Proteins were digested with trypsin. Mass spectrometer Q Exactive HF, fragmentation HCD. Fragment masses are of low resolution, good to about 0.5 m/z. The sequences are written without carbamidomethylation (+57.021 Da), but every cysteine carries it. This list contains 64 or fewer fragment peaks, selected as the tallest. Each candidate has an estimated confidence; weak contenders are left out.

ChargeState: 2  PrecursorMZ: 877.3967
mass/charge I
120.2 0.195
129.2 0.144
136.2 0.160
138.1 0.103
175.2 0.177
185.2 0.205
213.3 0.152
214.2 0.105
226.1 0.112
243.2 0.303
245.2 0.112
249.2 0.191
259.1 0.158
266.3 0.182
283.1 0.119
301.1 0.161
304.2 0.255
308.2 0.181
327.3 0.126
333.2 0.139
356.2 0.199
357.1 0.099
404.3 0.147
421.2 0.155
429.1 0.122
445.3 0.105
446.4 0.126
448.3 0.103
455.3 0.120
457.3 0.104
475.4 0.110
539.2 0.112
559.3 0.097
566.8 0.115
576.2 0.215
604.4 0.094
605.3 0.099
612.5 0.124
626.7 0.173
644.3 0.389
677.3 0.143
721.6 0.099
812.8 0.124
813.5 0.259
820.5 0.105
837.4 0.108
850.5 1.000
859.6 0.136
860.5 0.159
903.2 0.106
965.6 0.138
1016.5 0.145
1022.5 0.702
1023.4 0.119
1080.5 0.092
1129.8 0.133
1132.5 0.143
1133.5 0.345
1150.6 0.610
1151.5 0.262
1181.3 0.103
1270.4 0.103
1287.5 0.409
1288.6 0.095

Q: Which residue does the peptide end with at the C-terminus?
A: Residue: arginine (R).

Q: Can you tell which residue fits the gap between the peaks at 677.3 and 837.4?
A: The interval measures 160.1 and matches cysteine (C) with carbamidomethylation, residue mass 160.0.

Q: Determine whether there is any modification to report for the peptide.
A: No modifications to list.

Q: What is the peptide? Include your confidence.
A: GVFYHQGQCCIAASR (confident, 99%)

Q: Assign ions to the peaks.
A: 175.2 is y1; 333.2 is y3; 404.3 is y4; 677.3 is y6; 837.4 is y7; 965.6 is y8; 1022.5 is y9; 1150.6 is y10; 1287.5 is y11; 644.3 is y11(2+); 304.2 is b3; 604.4 is b5; 245.2 is y2-NH3; 1132.5 is y10-H2O; 129.2 is a2; 120.2 is immonium F; 136.2 is immonium Y; 1023.4 is y9 M+1; 1151.5 is y10 M+1; 1288.6 is y11 M+1

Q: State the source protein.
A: Aldehyde dehydrogenase 1A1 (ALDH1A1, P00352), residues 294 to 308.

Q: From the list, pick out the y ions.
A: y1, y3, y4, y6, y7, y8, y9, y10 and y11.

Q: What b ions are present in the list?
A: b3 and b5.

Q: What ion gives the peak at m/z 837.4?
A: m/z 837.4 corresponds to y7, i.e. the last 7 residues (CCIAASR), charge 1+.